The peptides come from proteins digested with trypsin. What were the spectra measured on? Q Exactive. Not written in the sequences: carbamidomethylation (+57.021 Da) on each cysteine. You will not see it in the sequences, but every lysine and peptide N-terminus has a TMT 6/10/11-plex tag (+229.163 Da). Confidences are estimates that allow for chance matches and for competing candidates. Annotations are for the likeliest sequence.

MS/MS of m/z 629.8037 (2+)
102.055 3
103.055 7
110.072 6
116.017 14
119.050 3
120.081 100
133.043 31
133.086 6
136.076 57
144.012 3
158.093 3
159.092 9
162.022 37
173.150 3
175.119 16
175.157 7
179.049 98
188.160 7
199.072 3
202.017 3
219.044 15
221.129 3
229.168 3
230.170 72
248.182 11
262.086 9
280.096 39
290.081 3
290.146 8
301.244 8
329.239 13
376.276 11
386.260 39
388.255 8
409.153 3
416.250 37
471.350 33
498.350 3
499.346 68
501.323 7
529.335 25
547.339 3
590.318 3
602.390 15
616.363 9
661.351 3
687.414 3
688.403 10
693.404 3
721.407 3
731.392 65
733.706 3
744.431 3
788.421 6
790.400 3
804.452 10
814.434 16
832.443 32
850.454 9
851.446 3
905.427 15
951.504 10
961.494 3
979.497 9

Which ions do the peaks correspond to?
179.049  y1 +C
280.096  y2 +T
416.250  b1 +W
529.335  b2 +L
616.363  b3 +S
731.392  b4 +D
832.443  b5 +T
262.086  y2-H2O
409.153  y3-H2O
814.434  b5-H2O
961.494  b6-H2O
388.255  a1
120.081  immonium F
133.043  immonium C(cam)
159.092  immonium W
230.170  whole tag

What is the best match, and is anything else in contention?
WLSDTFTC
Conf.: 0.99
Other candidates: none close

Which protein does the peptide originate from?
IgG constant region (A0A291NHF4), residues 106 to 113; number of other genes with the same peptide: 14.

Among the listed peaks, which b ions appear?
b1, b2, b3, b4 and b5.

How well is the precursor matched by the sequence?
The expected m/z is 629.8024, making the error +2.1 ppm.